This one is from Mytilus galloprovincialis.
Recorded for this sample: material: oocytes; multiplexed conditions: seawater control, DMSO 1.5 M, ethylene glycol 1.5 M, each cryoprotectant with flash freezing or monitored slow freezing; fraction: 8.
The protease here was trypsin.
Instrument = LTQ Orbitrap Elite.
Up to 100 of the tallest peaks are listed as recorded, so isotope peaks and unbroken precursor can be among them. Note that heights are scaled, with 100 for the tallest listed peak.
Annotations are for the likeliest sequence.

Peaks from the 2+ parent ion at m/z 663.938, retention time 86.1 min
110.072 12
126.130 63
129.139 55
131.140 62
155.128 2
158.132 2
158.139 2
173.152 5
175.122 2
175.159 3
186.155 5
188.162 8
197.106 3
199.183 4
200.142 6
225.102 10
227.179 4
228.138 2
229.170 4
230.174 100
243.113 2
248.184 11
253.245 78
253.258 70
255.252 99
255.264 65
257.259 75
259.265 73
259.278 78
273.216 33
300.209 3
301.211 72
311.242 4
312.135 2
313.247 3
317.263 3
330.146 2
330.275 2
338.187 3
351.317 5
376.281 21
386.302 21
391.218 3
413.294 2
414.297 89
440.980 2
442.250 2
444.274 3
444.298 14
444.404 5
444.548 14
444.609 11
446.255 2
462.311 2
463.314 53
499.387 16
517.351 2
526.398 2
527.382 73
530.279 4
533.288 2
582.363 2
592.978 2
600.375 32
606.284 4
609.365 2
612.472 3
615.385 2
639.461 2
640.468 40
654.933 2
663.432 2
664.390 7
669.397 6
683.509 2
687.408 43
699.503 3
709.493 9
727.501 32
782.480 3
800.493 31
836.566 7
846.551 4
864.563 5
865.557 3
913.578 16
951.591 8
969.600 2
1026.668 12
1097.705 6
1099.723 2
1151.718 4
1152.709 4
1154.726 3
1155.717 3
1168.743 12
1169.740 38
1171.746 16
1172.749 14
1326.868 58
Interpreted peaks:
110.07 imm. H
126.13 reporter ion
129.14 reporter ion
131.14 reporter ion
230.17 cleaved tag
273.22 a1+
301.21 b1+
312.14 SHS internal
338.19 LSH internal
376.28 y1+
386.30 a2+
414.30 b2+
463.31 y2+
499.39 a3+
527.38 b3+
582.36 y3-H2O+
600.38 y3+
612.47 a4+
640.47 b4+
654.93 precursor-H2O++
669.40 y4-H2O+
687.41 y4+
699.50 a5+
709.49 b5-H2O+
727.50 b5+
782.48 y5-H2O+
800.49 y5+
836.57 a6+
846.55 b6-H2O+
864.56 b6+
913.58 y6+
951.59 b7+
1026.67 y7+
1326.87 precursor+
Best hit: [+229.1629]-ALILSHSK[+229.1629]
Assignment confidence: 90%
Intensity explained: 54%
Bond coverage: 7 of 7
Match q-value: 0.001
Protein: Cytochrome b-c1 complex subunit 7 (MGAL_10B088253, A0A8B6FTK6)
Organism: Mytilus galloprovincialis
Order not fixed by the main ion series: none